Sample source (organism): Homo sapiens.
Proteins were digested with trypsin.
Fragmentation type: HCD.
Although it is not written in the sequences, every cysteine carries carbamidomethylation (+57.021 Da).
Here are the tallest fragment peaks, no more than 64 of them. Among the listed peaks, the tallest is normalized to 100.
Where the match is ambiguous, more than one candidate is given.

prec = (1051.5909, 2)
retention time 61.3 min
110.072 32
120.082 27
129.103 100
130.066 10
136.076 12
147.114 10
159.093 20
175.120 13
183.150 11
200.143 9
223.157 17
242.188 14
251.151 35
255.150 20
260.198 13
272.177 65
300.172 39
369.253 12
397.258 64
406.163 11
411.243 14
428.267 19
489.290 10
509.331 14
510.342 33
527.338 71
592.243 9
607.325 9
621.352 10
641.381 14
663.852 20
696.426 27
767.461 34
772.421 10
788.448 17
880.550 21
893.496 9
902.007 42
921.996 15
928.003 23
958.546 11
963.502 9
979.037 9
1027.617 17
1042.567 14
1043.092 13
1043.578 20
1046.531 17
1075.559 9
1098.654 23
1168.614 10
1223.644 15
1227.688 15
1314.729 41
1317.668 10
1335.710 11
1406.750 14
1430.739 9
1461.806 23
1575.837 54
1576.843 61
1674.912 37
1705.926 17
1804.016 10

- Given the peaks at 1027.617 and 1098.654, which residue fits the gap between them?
  Between the peaks lies a gap of 71.037, matching alanine (A), for which the residue mass is 71.037.

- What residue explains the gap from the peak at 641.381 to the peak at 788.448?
  Subtraction gives 147.067, which matches the residue mass of phenylalanine (F) (147.068).

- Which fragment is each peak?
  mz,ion
147.114,y(1)+
260.198,y(2)+
397.258,y(3)+
510.342,y(4)+
696.426,y(5)+
767.461,y(6)+
880.550,y(7)+
1027.617,y(8)+
1098.654,y(9)+
1227.688,y(10)+
1314.729,y(11)+
1461.806,y(12)+
1575.837,y(13)+
1674.912,y(14)+
902.007,y(15)++
958.546,y(16)++
300.172,b(2)+
428.267,b(3)+
527.338,b(4)+
641.381,b(5)+
788.448,b(6)+
1075.559,b(9)+
1335.710,b(11)+
1406.750,b(12)+
1705.926,b(14)+
921.996,b(15)++
129.103,y(1)-H2O+
242.188,y(2)-H2O+
893.496,y(15)-NH3++
411.243,b(3)-NH3+
509.331,b(4)-H2O+
272.177,a(2)+
223.157,IH-CO internal
251.151,IH internal
110.072,Imm-H
120.082,Imm-F
159.093,Imm-W
1576.843,y(13)+ 13C

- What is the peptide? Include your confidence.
    WLKVNFSEAFIAWIHIK	99%